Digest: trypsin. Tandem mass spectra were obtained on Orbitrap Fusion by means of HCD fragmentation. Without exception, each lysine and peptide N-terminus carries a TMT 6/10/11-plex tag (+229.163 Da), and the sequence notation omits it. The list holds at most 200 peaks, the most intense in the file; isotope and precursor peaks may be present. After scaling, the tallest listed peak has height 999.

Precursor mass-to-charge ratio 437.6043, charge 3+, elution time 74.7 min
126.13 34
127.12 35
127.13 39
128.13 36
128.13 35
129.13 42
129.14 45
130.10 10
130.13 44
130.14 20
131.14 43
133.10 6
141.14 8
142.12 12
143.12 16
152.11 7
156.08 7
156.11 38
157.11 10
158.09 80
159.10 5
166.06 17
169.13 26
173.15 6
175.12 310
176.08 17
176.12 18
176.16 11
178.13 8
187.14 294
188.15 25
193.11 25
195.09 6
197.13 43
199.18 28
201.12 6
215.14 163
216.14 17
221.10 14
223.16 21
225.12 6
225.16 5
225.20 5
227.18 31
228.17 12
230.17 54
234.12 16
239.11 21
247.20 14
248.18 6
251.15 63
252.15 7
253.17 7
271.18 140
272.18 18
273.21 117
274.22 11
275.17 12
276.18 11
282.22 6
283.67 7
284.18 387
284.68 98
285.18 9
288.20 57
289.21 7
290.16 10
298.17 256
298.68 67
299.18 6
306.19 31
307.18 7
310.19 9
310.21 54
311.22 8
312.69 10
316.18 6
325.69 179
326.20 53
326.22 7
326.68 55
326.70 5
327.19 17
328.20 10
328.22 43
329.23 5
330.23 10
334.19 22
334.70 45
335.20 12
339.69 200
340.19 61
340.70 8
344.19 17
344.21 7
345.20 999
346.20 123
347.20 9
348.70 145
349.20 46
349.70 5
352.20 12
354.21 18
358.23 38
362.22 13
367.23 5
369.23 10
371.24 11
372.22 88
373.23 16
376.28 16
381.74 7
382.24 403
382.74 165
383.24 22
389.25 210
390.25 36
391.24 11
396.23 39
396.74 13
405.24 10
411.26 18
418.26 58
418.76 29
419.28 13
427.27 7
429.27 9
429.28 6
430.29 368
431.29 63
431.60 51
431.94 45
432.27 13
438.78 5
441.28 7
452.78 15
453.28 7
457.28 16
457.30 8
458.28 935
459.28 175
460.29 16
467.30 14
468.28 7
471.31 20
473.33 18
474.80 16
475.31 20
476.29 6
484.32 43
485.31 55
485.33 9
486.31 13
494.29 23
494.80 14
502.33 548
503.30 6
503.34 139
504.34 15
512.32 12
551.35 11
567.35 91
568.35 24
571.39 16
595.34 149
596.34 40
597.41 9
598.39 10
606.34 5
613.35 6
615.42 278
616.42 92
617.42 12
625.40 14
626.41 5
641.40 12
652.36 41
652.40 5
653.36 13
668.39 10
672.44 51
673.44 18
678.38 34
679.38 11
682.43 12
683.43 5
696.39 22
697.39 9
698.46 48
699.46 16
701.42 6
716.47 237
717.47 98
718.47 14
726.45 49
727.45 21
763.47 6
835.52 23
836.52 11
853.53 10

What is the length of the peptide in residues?
9 residues.

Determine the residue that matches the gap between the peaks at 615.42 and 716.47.
A gap of 101.05 fits threonine (T), residue mass 101.05.

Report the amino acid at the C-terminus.
R (arginine).

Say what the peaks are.
126.13 -> tag reporter, 127.12 -> tag reporter, 127.13 -> tag reporter, 128.13 -> tag reporter, 128.13 -> tag reporter, 129.13 -> tag reporter, 129.14 -> tag reporter, 130.13 -> tag reporter, 130.14 -> tag reporter, 131.14 -> tag reporter, 157.11 -> y1-H2O, 158.09 -> y1-NH3, 159.10 -> y1-NH3 isotope, 175.12 -> y1, 176.12 -> y1 isotope, 187.14 -> int. TI-CO, 188.15 -> int. TI-CO isotope, 197.13 -> int. TI-H2O, 199.18 -> int. IL-CO, 215.14 -> int. TI, 216.14 -> int. TI isotope, 221.10 -> int. HT-H2O, 223.16 -> int. LH-CO, 227.18 -> int. IL, 230.17 -> intact tag, 239.11 -> int. HT, 251.15 -> int. LH, 252.15 -> int. LH isotope, 271.18 -> y2-NH3, 272.18 -> y2-NH3 isotope, 285.18 -> y7^3, 288.20 -> y2, 289.21 -> y2 isotope, 298.17 -> b3^2, 298.68 -> b3^2 isotope, 299.18 -> b3^2 2nd isotope, 310.21 -> int. TIL-H2O, 311.22 -> int. TIL-H2O isotope, 328.22 -> int. TIL, 329.23 -> int. TIL isotope, 334.19 -> int. LHT-H2O, 339.69 -> b4-H2O^2, 340.19 -> b4-H2O^2 isotope, 340.70 -> b4-H2O^2 2nd isotope, 345.20 -> b1, 346.20 -> b1 isotope, 347.20 -> b1 2nd isotope, 348.70 -> b4^2, 349.20 -> b4^2 isotope, 349.70 -> b4^2 2nd isotope, 352.20 -> int. LHT, 371.24 -> y3-H2O, 372.22 -> y3-NH3, 373.23 -> y3-NH3 isotope, 389.25 -> y3, 390.25 -> y3 isotope, 396.23 -> b5-H2O^2, 396.74 -> b5-H2O^2 isotope, 405.24 -> b5^2, 418.26 -> y7-H2O^2, 418.76 -> y7-H2O^2 isotope, 427.27 -> y7^2, 429.27 -> int. TILT, 430.29 -> a2, 431.29 -> a2 isotope, 431.60 -> prec-H2O^3, 431.94 -> prec-H2O^3 isotope, 432.27 -> prec-H2O^3 2nd isotope, 452.78 -> b6-H2O^2, 453.28 -> b6-H2O^2 isotope, 458.28 -> b2, 459.28 -> b2 isotope, 460.29 -> b2 2nd isotope, 474.80 -> y8-H2O^2, 484.32 -> y4-H2O, 485.31 -> y4-NH3, 485.33 -> y4-H2O isotope, 486.31 -> y4-NH3 isotope, 502.33 -> y4, 503.30 -> b7-H2O^2, 503.34 -> y4 isotope, 504.34 -> y4 2nd isotope, 567.35 -> a3, 568.35 -> a3 isotope, 595.34 -> b3, 596.34 -> b3 isotope, 597.41 -> y5-H2O, 598.39 -> y5-NH3, 615.42 -> y5, 616.42 -> y5 isotope, 617.42 -> y5 2nd isotope, 668.39 -> a4, 678.38 -> b4-H2O, 679.38 -> b4-H2O isotope, 696.39 -> b4, 697.39 -> b4 isotope, 698.46 -> y6-H2O, 699.46 -> y6-H2O isotope, 716.47 -> y6, 717.47 -> y6 isotope, 718.47 -> y6 2nd isotope, 835.52 -> y7-H2O, 836.52 -> y7-H2O isotope, 853.53 -> y7

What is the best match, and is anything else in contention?
DLHTILTLR (prob. 0.99)